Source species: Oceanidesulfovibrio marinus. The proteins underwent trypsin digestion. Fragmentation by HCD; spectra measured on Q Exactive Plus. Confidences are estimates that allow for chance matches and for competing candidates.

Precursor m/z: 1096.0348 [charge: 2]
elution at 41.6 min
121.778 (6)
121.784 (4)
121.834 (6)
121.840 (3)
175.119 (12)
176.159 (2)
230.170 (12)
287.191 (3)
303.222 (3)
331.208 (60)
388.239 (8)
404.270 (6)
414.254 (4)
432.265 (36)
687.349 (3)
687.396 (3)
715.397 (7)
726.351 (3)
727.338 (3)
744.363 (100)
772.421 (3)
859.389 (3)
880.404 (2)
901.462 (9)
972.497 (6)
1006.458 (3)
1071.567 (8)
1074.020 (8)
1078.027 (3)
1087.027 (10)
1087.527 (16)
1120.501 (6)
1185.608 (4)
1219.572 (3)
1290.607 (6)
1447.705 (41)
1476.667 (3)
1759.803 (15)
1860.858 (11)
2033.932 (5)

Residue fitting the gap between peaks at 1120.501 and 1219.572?
The separation is 99.071, consistent with valine (V) at residue mass 99.068.

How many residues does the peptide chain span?
19 residues in total.

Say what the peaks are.
y1 at 175.119, intact tag at 230.170, a1 at 303.222, y3 at 331.208, a2 at 404.270, b2-H2O at 414.254, b2 at 432.265, b4 at 715.397, y8-H2O at 726.351, y8-NH3 at 727.338, y8 at 744.363, b5 at 772.421, y9 at 859.389, y17 2+ at 880.404, b6 at 901.462, b7 at 972.497, y10 at 1006.458, b8 at 1071.567, precursor-H2O 2+ at 1087.027, precursor-NH3 2+ at 1087.527, y11 at 1120.501, b9 at 1185.608, y12 at 1219.572, y13 at 1290.607, b11 at 1447.705, y15 at 1476.667, y17 at 1759.803, b16 at 1860.858

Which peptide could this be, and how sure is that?
(tmt)-TTPWGEAVNFDGPGSDGVR
Probability correct: 0.99